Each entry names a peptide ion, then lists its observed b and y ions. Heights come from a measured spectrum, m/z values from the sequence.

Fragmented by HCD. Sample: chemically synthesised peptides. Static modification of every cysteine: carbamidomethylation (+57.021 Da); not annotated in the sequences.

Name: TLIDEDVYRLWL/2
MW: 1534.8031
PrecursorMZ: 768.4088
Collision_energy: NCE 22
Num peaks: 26
132.102 4 y1+
215.139 69 b2+
318.181 42 y2+
328.223 21 b3+
431.265 13 y3+
443.250 11 b4+
547.287 1 y8++
553.280 27 b9++
572.293 9 b5+
587.366 25 y4+
609.822 31 b10++
661.343 26 y10++
687.320 11 b6+
702.862 66 b11++
717.885 2 y11++
750.430 37 y5+
786.388 11 b7+
849.498 15 y6+
949.451 7 b8+
964.525 29 y7+
1093.568 21 y8+
1105.552 31 b9+
1208.595 66 y9+
1218.636 100 b10+
1321.679 51 y10+
1404.716 4 b11+

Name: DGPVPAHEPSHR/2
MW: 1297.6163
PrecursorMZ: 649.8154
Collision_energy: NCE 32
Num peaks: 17
175.119 10 y1+
270.108 34 b3+
369.177 5 b4+
381.686 13 y6++
465.731 88 y8++
466.230 30 b5+
496.263 28 y4+
537.267 4 b6+
563.791 4 y10++
592.302 34 y11++
625.305 12 y5+
674.326 3 b7+
762.364 17 y6+
803.368 4 b8+
833.401 7 y7+
930.454 100 y8+
1029.522 4 y9+

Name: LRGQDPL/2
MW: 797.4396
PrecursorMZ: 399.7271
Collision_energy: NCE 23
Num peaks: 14
132.102 1 y1+
228.140 1 b4++
229.155 50 y2+
270.192 2 b2+
285.653 11 b5++
327.214 1 b3+
334.180 9 b6++
343.185 1 y6++
344.182 3 y3+
455.272 9 b4+
529.262 1 y5+
570.299 100 b5+
667.352 14 b6+
685.363 1 y6+

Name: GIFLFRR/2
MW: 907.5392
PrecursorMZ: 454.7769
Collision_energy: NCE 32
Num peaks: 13
171.113 38 b2+
175.119 100 y1+
296.190 15 y4++
318.181 47 b3+
331.220 7 y2+
369.724 91 y5++
426.266 15 y6++
431.265 9 b4+
478.288 29 y3+
578.334 3 b5+
591.373 24 y4+
734.435 29 b6+
738.441 35 y5+

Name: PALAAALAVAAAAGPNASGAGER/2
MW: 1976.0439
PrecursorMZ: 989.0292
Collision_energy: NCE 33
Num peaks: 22
169.097 40 b2+
175.119 32 y1+
282.181 48 b3+
353.218 75 b4+
424.255 70 b5+
495.293 70 b6+
608.377 46 b7+
647.311 9 y7+
679.414 50 b8+
685.345 20 y16++
778.482 24 b9+
858.406 33 y9+
915.428 73 y10+
986.465 49 y11+
1057.502 39 y12+
1128.539 73 y13+
1199.576 100 y14+
1298.645 67 y15+
1369.682 66 y16+
1482.766 26 y17+
1553.803 22 y18+
1624.840 16 y19+

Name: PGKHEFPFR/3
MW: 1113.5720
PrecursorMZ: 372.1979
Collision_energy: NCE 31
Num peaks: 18
155.081 5 b2+
175.119 33 y1+
210.124 18 y3++
210.621 4 b4++
275.143 10 b5++
283.176 12 b3+
283.658 2 y4++
322.187 15 y2+
348.677 13 b6++
416.709 44 y6++
419.240 100 y3+
420.235 29 b4+
509.267 16 y8++
549.278 10 b5+
566.309 35 y4+
695.351 27 y5+
696.346 15 b6+
832.410 8 y6+

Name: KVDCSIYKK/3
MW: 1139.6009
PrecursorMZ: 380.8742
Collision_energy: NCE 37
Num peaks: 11
147.113 87 y1+
228.171 18 b2+
275.208 100 y2+
343.198 26 b3+
438.271 86 y3+
503.228 16 b4+
551.355 19 y4+
590.260 10 b5+
638.387 32 y5+
798.418 12 y6+
913.445 18 y7+

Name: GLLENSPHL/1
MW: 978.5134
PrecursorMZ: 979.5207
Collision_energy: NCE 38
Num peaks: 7
171.113 11 b2+
269.161 100 y2+
284.197 16 b3+
366.214 62 y3+
413.239 5 b4+
453.246 6 y4+
614.314 4 b6+

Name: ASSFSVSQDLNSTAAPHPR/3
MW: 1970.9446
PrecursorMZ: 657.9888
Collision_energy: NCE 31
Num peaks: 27
159.076 29 b2+
175.119 16 y1+
246.108 8 b3+
253.645 13 y4++
289.164 7 y5++
375.206 7 y7++
409.231 7 y3+
475.744 5 y9++
506.283 100 y4+
577.320 45 y5+
589.799 8 y11++
648.358 48 y6+
653.829 20 y12++
697.345 91 y13++
746.879 31 y14++
749.405 28 y7+
790.395 74 y15++
836.437 35 y8+
863.929 24 y16++
907.445 18 y17++
950.480 35 y9+
950.961 14 y18++
1022.479 9 b10+
1063.564 11 y10+
1136.522 9 b11+
1178.591 18 y11+
1393.682 12 y13+

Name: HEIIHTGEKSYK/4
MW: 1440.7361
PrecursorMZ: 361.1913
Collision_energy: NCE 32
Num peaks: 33
147.113 67 y1+
155.592 1 y2++
199.108 7 y3++
247.142 5 b4++
263.155 3 y4++
267.109 100 b2+
310.176 43 y2+
315.672 44 b5++
317.163 4 y8+++
327.676 1 y5++
349.186 2 b9+++
354.857 1 y9+++
356.187 10 y6++
366.195 24 b6++
378.196 2 b10+++
380.193 98 b3+
394.706 24 b7++
397.208 58 y3+
406.711 12 y7++
432.551 3 b11+++
459.227 17 b8++
475.241 12 y8++
493.277 69 b4+
523.275 6 b9++
525.303 10 y4+
531.783 2 y9++
566.791 1 b10++
630.336 7 b5+
654.346 4 y5+
711.367 12 y6+
731.383 1 b6+
812.415 7 y7+
917.448 2 b8+

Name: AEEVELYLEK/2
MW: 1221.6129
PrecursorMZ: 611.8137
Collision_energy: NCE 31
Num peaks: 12
147.113 14 y1+
201.087 100 b2+
276.155 20 y2+
330.130 37 b3+
389.239 27 y3+
429.198 5 b4+
552.303 42 y4+
665.387 35 y5+
794.429 67 y6+
893.498 50 y7+
1022.540 70 y8+
1151.583 2 y9+

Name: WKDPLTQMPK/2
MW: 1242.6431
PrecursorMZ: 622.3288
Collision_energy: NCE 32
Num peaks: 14
147.113 14 y1+
244.166 30 y2+
315.182 17 b2+
375.206 9 y3+
407.728 8 y7++
430.208 31 b3+
503.265 4 y4+
529.289 12 y9++
604.312 9 y5+
717.396 4 y6+
814.449 100 y7+
869.452 5 b7+
929.476 79 y8+
1057.571 10 y9+

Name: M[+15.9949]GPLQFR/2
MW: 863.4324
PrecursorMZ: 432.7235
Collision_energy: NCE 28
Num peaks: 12
175.119 21 y1+
205.064 38 b2+
302.117 9 b3+
322.187 53 y2+
330.695 91 y5++
359.206 8 y6++
415.201 5 b4+
450.246 61 y3+
543.260 2 b5+
563.330 38 y4+
660.383 100 y5+
717.404 61 y6+